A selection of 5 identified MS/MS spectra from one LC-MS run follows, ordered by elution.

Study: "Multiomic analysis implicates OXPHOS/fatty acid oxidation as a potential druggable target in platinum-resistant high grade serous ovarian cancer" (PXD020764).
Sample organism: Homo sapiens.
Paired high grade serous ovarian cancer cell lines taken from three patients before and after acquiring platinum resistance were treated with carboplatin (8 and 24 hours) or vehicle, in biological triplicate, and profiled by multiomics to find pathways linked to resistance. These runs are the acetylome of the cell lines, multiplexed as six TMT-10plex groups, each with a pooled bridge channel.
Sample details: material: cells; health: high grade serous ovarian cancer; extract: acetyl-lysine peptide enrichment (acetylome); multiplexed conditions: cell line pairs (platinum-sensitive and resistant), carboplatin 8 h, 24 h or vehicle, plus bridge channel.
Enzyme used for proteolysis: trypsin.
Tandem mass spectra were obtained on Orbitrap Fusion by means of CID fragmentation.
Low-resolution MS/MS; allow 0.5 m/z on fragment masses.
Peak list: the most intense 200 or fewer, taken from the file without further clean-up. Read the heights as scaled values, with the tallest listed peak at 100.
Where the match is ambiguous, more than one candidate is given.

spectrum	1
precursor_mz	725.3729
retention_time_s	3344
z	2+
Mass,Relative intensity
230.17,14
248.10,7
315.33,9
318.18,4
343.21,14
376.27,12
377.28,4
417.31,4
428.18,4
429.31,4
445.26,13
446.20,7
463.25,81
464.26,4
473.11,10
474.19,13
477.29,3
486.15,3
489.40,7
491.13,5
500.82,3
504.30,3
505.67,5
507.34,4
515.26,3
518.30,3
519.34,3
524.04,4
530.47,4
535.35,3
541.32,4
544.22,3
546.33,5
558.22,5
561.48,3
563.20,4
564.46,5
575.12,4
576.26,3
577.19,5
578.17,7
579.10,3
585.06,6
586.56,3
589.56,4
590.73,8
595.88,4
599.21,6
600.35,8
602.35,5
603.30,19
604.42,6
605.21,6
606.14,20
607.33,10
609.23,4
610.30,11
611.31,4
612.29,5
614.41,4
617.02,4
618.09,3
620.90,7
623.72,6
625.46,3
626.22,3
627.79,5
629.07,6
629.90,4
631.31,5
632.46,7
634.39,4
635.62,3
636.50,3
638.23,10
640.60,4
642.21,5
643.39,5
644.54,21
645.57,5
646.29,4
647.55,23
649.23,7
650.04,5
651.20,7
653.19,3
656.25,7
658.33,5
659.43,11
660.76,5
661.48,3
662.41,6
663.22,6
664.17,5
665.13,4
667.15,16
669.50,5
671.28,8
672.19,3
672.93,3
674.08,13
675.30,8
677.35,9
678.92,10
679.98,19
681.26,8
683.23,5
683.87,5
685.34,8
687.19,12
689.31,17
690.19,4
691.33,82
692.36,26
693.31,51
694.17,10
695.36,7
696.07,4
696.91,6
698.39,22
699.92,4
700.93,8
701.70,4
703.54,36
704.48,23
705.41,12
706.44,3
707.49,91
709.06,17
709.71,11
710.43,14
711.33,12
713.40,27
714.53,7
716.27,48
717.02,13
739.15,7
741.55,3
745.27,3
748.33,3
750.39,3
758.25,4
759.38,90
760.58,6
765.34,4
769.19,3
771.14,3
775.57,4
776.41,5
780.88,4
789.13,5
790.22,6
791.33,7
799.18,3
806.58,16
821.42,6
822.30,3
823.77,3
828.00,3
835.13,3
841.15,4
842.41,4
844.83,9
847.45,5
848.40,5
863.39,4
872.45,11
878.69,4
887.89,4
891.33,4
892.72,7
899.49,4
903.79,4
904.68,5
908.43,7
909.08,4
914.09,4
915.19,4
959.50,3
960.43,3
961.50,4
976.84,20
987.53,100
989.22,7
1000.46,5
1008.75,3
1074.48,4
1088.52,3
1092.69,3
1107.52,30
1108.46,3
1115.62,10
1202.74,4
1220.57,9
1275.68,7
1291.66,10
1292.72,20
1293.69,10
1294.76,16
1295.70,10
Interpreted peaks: b6 at 987.53, b4 at 759.38, y5 at 691.33, y3 at 463.25, prec-H2O 2+ at 716.27, y8 at 1107.52, y5 isotope at 692.36, b3 at 644.54, y6 at 806.58, b1 at 343.21, y3-H2O at 445.26, b2 at 474.19, b5 at 872.45, b7 at 1115.62, a1 at 315.33, b8 at 1275.68, b3 isotope at 645.57, y3 isotope at 464.26, y8 isotope at 1108.46
Best hit: (+229.16)-IMK(+42.01)DLDQC(+57.02)R (near certain, 99%)
Calculated mass: 1448.7319 Da
Error: -0.4 ppm
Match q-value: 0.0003
Protein: Protein S100-A10 (S100A10, P60903)
Taxon: Homo sapiens
Precursor neutral mass: 1448.731 Da

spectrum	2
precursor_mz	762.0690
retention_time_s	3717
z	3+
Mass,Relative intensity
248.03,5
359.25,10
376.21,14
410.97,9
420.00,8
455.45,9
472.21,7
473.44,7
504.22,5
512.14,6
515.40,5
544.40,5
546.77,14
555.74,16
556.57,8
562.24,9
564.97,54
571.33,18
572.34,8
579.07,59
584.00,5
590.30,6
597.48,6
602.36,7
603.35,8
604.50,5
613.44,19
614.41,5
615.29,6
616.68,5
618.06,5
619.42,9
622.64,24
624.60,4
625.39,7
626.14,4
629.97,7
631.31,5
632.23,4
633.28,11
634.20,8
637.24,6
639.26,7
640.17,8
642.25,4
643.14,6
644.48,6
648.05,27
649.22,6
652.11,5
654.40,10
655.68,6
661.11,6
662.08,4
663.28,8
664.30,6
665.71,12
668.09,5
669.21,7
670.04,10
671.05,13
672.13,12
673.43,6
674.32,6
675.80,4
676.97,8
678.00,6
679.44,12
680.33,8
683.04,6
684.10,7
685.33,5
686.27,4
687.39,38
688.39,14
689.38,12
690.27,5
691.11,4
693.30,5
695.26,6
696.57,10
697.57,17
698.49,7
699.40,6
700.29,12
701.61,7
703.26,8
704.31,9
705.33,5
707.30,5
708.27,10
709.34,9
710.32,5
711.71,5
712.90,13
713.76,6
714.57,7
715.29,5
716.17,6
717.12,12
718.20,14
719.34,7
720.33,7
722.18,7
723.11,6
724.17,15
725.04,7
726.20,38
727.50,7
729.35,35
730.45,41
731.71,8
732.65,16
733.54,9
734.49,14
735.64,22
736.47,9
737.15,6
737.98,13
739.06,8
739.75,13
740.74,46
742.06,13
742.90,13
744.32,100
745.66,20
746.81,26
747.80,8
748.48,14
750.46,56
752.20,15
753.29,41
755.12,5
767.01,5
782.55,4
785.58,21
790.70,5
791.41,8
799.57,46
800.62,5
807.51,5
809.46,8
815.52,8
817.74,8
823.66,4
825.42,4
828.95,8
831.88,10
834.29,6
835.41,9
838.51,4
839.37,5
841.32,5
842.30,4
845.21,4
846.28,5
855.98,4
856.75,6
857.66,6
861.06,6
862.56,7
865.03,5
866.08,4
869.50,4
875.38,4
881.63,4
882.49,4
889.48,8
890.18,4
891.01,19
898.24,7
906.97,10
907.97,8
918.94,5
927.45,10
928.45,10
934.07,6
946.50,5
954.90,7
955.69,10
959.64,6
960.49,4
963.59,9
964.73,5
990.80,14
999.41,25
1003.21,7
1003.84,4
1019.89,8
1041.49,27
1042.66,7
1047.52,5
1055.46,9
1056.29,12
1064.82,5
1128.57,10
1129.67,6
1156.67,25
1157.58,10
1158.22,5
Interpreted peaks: y9 2+ at 579.07, b9 2+ at 564.97, y6 at 729.35, b8 at 1041.49, y9 at 1156.67, y10 2+ at 622.64, b10 2+ or y10-H2O 2+ at 613.44, b3 at 571.33, y11 2+ at 679.44, y9 isotope at 1157.58, b9 at 1128.57, b14 2+ at 906.97, b7 at 927.45, y3 at 359.25, b17 2+ at 1055.46, b15 2+ at 963.59, y7 at 889.48, b3 isotope at 572.34, b8 isotope at 1042.66, y4 at 472.21, b9 isotope at 1129.67
Best hit: (+229.16)-NINPSTANSPK(+42.01)C(+57.02)QELALR (near certain, 99%)
Calculated mass: 2283.1844 Da
Error: +0.3 ppm
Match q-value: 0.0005
Protein: Transcriptional coactivator YAP1 (YAP1, P46937)
Taxon: Homo sapiens
Precursor neutral mass: 2283.185 Da

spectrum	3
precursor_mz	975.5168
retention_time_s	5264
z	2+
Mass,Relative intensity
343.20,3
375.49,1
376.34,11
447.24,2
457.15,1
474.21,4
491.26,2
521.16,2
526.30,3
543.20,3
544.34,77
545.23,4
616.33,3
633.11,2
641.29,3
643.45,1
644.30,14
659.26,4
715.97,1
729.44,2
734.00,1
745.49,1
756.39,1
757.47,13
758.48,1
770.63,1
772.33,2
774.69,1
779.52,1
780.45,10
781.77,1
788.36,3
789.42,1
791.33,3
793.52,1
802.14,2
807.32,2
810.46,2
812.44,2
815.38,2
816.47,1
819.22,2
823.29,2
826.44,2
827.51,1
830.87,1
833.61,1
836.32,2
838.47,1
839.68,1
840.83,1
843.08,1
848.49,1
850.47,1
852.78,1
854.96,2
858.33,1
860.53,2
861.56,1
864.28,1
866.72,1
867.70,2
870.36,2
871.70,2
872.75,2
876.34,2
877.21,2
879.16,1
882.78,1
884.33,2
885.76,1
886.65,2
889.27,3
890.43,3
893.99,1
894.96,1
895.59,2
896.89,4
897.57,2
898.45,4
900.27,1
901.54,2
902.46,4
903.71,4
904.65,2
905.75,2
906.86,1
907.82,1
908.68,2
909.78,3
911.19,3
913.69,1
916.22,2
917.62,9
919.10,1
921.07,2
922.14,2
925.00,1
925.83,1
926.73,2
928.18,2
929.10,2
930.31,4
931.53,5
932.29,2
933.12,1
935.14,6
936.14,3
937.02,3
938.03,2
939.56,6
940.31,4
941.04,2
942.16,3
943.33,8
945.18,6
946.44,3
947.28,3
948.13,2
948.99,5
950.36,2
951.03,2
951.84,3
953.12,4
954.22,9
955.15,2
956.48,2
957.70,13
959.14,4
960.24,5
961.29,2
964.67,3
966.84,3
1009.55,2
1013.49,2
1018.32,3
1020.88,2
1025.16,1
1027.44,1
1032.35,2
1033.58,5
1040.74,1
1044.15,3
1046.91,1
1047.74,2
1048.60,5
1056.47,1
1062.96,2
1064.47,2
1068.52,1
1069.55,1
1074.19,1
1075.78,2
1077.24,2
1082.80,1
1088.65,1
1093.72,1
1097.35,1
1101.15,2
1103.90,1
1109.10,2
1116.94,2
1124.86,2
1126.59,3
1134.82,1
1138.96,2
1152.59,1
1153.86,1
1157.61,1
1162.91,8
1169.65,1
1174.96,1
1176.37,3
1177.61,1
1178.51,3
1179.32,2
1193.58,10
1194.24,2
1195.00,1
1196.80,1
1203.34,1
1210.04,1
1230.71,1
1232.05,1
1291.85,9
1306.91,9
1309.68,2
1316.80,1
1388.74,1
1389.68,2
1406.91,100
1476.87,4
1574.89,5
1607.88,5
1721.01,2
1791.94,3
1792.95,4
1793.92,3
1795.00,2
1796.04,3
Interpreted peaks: b9 at 1406.91, y3 at 544.34, b3 at 644.30, b4 at 757.47, y1 at 376.34, y8 at 1193.58, y9 at 1306.91, b8 at 1291.85, b5 at 917.62, y7 at 1033.58, b11 at 1574.89, y11 at 1607.88, b6 at 1048.60, y6 at 902.46, b2 at 474.21, y3 isotope at 545.23, y10 at 1476.87, y5 at 788.36, b1 at 343.20, a3 at 616.33, y2 at 447.24, b9-NH3 at 1389.68, y5 isotope at 789.42, b4 isotope at 758.48
Best hit: (+229.16)-LMK(+42.01)IC(+57.02)MNEDPAK(+229.16) (near certain, 99%)
Calculated mass: 1949.0190 Da
Error: +0.0 ppm
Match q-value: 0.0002
Protein: Scaffold protein ILK (ILK, Q13418)
Taxon: Homo sapiens
Precursor neutral mass: 1949.019 Da

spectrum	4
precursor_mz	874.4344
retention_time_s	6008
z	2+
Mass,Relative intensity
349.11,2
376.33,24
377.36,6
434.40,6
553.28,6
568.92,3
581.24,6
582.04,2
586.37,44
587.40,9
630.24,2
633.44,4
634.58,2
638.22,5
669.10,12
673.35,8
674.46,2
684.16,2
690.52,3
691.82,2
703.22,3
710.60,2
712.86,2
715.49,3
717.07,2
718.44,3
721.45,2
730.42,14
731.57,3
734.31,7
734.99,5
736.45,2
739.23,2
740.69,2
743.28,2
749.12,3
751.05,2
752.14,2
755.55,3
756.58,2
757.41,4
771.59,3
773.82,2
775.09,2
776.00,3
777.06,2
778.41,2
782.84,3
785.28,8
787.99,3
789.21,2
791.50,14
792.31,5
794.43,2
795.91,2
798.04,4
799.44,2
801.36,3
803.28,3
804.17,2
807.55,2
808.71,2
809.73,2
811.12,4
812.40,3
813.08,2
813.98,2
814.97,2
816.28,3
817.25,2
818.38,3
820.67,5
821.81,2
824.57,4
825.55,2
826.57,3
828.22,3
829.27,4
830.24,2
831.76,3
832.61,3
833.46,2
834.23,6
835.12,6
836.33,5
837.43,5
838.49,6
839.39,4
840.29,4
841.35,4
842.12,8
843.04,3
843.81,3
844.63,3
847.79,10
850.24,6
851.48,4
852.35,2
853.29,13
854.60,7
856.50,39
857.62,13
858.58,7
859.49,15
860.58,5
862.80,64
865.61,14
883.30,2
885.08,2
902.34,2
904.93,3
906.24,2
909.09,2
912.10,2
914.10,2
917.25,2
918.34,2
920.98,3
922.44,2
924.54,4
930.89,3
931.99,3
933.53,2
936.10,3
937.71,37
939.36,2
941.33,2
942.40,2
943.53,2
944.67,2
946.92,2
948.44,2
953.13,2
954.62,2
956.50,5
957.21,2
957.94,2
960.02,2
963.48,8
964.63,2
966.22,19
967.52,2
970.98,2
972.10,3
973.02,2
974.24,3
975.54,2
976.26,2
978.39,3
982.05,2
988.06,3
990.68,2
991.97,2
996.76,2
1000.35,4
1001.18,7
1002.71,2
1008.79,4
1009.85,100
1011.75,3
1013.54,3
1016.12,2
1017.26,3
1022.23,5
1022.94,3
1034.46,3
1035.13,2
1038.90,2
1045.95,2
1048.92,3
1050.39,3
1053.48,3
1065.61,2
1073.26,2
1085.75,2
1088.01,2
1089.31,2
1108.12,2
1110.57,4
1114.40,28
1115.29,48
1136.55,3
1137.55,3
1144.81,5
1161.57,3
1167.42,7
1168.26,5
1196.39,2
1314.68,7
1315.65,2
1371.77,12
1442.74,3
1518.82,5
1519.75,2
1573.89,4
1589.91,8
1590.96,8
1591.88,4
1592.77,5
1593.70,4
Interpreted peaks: y4-H2O at 586.37, prec-H2O 2+ at 865.61, y12 at 1371.77, y4-H2O isotope at 587.40, y8 at 963.48, b5 at 785.28, y10 at 1167.42, b3 at 581.24, a3 at 553.28, y10 isotope at 1168.26, b4 at 638.22, b7 at 956.50, a5 at 757.41, y9 at 1110.57, b11 at 1442.74, b8 at 1013.54, b3 isotope at 582.04, y8 isotope at 964.63
Best hit: (+229.16)-FGFGFGNGMK(+42.01)QMR (very likely, 90%)
Calculated mass: 1746.8537 Da
Error: +0.3 ppm
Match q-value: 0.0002
Protein: A-kinase anchor protein 8-like (AKAP8L, Q9ULX6)
Taxon: Homo sapiens
Precursor neutral mass: 1746.854 Da

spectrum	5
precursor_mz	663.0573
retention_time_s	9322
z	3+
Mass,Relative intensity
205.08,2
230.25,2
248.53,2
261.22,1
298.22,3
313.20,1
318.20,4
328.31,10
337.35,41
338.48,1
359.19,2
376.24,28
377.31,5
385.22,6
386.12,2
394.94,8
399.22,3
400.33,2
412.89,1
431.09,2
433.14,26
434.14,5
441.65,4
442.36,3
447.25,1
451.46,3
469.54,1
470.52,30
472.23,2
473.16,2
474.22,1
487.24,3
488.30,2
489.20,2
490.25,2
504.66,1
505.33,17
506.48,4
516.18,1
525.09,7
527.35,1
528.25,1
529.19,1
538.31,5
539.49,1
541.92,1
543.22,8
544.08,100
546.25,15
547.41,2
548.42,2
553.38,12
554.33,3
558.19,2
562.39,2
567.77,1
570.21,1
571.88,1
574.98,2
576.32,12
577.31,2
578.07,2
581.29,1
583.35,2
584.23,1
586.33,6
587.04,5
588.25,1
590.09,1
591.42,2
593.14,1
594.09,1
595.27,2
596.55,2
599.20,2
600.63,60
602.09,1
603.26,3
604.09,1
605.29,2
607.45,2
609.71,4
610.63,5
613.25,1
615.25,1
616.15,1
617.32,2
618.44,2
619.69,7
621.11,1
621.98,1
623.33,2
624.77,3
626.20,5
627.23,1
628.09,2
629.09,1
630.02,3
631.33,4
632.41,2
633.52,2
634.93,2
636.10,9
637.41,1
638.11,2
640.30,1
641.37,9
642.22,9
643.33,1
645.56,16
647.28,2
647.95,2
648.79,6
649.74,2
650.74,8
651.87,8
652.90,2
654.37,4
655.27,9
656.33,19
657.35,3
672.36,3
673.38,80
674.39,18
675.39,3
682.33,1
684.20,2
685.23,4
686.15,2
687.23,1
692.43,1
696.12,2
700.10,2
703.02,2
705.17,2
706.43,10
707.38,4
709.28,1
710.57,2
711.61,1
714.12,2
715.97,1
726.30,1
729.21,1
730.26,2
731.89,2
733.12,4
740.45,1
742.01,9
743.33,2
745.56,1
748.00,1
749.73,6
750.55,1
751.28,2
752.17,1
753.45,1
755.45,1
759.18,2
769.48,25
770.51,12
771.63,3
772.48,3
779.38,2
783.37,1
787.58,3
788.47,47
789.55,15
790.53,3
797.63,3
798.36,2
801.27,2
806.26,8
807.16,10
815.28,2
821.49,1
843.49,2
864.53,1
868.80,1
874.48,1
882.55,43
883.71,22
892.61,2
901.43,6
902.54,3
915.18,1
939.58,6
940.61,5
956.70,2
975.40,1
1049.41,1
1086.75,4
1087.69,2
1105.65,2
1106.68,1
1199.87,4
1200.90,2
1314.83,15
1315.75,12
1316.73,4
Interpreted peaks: b8 2+ at 544.08, y4 at 673.38, b9 2+ at 600.63, y5 at 788.47, b6 at 882.55, y4 2+ at 337.35, b7 2+ at 470.52, y1 at 376.24, b5 at 769.48, b6 isotope at 883.71, b4 or y4-NH3 at 656.33, y4 isotope at 674.39, y2 at 505.33, b10 at 1314.83, y5 isotope at 789.55, y8 2+ at 553.38, b10 isotope at 1315.75, b5 isotope at 770.51, y3 at 576.32, b11 2+ at 706.43, b12 2+ at 742.01, b3 at 543.22, y6 at 901.43, b7 at 939.58, y1 isotope at 377.31, b8 at 1086.75, y2 isotope at 506.48, y6 isotope at 902.54, y2-H2O at 487.24, y8 at 1105.65, y3 isotope at 577.31, b8 isotope at 1087.69, y8 isotope at 1106.68
Best hit: (+229.16)-ELAILLGM(+15.99)LDPAEK(+229.16) (near certain, 99%)
Calculated mass: 1986.1477 Da
Error: +1.2 ppm
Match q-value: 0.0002
Protein: Peroxiredoxin-6 (PRDX6, P30041)
Taxon: Homo sapiens
Precursor neutral mass: 1986.150 Da